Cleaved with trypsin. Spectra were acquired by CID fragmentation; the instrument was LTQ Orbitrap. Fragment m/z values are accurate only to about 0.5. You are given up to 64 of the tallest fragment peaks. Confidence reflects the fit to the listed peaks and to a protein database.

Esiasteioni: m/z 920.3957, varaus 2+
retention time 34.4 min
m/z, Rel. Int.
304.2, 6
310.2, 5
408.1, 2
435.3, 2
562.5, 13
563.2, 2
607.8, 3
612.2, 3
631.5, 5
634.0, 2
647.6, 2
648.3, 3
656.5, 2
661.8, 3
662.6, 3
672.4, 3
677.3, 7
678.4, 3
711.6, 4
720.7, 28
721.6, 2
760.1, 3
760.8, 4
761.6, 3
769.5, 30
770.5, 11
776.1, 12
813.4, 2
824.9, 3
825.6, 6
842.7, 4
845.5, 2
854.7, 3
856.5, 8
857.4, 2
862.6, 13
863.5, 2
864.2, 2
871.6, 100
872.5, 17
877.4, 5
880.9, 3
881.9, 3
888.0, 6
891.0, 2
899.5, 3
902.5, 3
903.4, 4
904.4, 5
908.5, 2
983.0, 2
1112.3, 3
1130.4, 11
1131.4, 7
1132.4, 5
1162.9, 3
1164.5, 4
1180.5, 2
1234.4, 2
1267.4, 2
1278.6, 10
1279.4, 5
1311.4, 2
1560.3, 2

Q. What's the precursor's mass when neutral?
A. The value is 1838.777 Da, the product of (m/z − 1.00728) and 2.

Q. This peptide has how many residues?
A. It has 15 residues.

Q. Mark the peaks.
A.
- 562.5: y5
- 612.2: b5-H3PO4
- 656.5: y11++
- 677.3: y6
- 678.4: y6 M+1
- 720.7: y12++ or y13-H3PO4++
- 769.5: y13++
- 776.1: y7
- 871.6: prec-H3PO4++
- 904.4: y8
- 1130.4: y10
- 1131.4: y10 M+1
- 1180.5: b10-H3PO4
- 1267.4: b11-H3PO4
- 1278.6: b10
- 1279.4: b10 M+1

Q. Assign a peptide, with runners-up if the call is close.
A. (ac)-MEPET(ph)PEKVDSAQEK (99%)

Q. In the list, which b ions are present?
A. b10.

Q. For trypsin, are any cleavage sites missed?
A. 1 in total, after K8.